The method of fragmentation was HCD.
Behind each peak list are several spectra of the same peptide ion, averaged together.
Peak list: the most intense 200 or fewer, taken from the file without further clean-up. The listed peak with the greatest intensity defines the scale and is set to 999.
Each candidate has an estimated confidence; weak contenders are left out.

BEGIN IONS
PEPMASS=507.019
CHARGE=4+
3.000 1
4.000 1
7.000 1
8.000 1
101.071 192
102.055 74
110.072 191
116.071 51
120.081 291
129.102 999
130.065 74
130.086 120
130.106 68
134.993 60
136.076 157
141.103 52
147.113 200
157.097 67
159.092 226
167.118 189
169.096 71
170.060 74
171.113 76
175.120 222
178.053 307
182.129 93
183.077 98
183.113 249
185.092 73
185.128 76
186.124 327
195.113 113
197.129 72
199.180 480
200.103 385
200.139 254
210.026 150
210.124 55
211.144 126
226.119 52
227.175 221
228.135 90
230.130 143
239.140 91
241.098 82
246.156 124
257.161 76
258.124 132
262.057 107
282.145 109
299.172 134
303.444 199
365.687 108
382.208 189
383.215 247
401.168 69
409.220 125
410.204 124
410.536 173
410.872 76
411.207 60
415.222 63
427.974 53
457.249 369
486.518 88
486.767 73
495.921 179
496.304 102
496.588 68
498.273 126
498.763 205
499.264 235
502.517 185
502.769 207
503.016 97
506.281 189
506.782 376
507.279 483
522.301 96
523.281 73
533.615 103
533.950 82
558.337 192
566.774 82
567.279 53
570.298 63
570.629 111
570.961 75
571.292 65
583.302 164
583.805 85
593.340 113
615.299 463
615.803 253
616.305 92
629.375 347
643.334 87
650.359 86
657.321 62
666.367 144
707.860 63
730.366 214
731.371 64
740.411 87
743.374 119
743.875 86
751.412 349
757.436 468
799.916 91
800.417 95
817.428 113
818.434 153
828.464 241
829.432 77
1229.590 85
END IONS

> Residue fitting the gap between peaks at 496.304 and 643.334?
gap=147.030; residue=methionine (M) with oxidation; residue mass=147.035

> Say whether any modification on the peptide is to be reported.
Yes. To be listed: oxidation on M15.

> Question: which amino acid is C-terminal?
Arginine [R].

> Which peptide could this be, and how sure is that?
QVAQIAGKPSSEVSM[Oxidation]IHAR, probability 99%

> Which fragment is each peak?
y11 2+ (615.299); a2 (200.139); y11 2+ M+1 (615.803); y3 (383.215); y1 (175.120); y6 (730.366); parent-H2O 4+ M+1 (502.769); a1 (101.071); H immonium (110.072); parent-H2O 4+ (502.517); y14 3+ (495.921); y11 3+ (410.536); y11-CH4SO 2+ (583.302); y6-CH4SO (666.367); b3 (299.172); b4-H2O (409.220); y2 (246.156); b4-NH3 (410.204); y14 2+ (743.374); b6-H2O (593.340); b3-NH3 (282.145); y6 2+ (365.687); y15 3+ (533.615); y4 (496.304); parent-H2O 4+ M+2 (503.016); b5-H2O (522.301); y15 2+ M+1 (800.417); y11 2+ M+2 (616.305); y15 2+ (799.916); b2 (228.135); y5 (643.334); y14 2+ M+1 (743.875); b7-H2O (650.359); y11-CH4SO 2+ M+1 (583.805); y11 (1229.590); y10 2+ (566.774); y15 3+ M+1 (533.950); y7 (829.432); int. AGK (257.161); y11 3+ M+1 (410.872); E immonium (102.055); int. PSSE (401.168); y6 M+1 (731.371); y7 2+ (415.222); y13 2+ (707.860); y11 3+ M+2 (411.207); b2-H2O (210.124); y10 2+ M+1 (567.279)

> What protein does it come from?
Osmotically-inducible putative lipoprotein OsmE (osmE, P0ADB1), residues 47 to 65.

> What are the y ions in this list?
y1, y2, y3, y4, y5, y6, y7, y10, y11, y13, y14 and y15.

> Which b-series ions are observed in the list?
b2 and b3.

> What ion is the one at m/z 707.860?
The identity of the m/z 707.860 peak is y13 2+: the last 13 residues (GKPSSEVSMIHAR), charge 2+.